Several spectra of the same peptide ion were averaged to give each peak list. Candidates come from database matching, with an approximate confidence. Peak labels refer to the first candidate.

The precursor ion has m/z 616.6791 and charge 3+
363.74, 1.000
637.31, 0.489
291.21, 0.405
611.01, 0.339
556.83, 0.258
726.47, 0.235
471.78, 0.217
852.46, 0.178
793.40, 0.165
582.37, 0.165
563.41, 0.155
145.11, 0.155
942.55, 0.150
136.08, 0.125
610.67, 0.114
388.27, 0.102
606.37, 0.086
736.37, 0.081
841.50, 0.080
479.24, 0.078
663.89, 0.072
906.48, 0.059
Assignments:
291.21	y1 +K[iTRAQ4plex]
563.41	y2 +K[iTRAQ4plex]
726.47	y3 +Y
363.74	y3(2+)
841.50	y4 +D
942.55	y5 +T
471.78	y5(2+)
556.83	y7(2+) +GI
606.37	y8(2+) +V
637.31	b4
736.37	b5 +V
793.40	b6 +G
906.48	b7 +I
610.67	precursor-H2O(3+)
611.01	precursor-NH3(3+)
136.08	Y immonium
145.11	whole tag
ID: [iTRAQ4plex]-NTYNVGITDYK[iTRAQ4plex]K[iTRAQ4plex]
Probability: 0.99
Next best: nothing close
PTMs: an iTRAQ 4-plex tag on the N-terminus, an iTRAQ 4-plex tag on K11 and an iTRAQ 4-plex tag on K12
Elemental formula: C75[13C]9H134N19[15N]3O24
Intensity explained: 87%
Bonds covered: 8 of 11
From protein: Dipeptidyl aminopeptidase 1 (DPAP1, Q8IIJ9)
Order taken from the database: N1-N4

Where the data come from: The sample derives from Plasmodium falciparum. The data were collected using HCD fragmentation.